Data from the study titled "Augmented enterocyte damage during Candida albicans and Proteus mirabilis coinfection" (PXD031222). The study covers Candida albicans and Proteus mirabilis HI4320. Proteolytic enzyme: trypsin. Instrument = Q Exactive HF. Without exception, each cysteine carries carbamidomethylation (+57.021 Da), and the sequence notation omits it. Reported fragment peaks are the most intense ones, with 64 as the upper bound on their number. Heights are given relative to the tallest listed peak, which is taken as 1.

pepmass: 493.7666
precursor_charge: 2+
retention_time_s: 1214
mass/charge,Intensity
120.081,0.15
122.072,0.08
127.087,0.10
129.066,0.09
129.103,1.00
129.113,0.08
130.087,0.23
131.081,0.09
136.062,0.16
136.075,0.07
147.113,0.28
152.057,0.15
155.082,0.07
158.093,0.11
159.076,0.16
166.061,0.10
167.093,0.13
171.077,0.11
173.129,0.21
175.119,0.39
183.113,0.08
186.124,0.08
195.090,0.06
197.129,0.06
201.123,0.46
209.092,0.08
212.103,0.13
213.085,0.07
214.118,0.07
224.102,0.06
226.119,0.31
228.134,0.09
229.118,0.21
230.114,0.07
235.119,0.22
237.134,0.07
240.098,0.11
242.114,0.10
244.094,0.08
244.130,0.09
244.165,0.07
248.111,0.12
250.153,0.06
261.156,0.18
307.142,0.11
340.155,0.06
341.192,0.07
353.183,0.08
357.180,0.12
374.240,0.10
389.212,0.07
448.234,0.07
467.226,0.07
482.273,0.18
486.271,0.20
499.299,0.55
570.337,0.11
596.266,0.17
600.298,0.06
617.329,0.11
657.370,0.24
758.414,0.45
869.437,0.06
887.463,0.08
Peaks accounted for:
175.119,y1
499.299,y4
250.153,y4^2
570.337,y5
657.370,y6
758.414,y7
887.463,y8
229.118,b2
158.093,y1-NH3
482.273,y4-NH3
869.437,y8-H2O
201.123,a2
357.180,int TSAP
129.113,immonium R
First choice: VETSAPQVR
Probability correct: 0.99
Formula: C41H71N13O15
Calculated mass: 985.5193 Da
Mass error: -0.6 ppm
Bonds covered: 6 of 8
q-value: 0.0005
Protein: DNA polymerase III subunit gamma/tau (dnaX, B4EU77)
Taxon: Proteus mirabilis
Measured neutral mass: 985.519 Da
Order taken from the database: P6-V8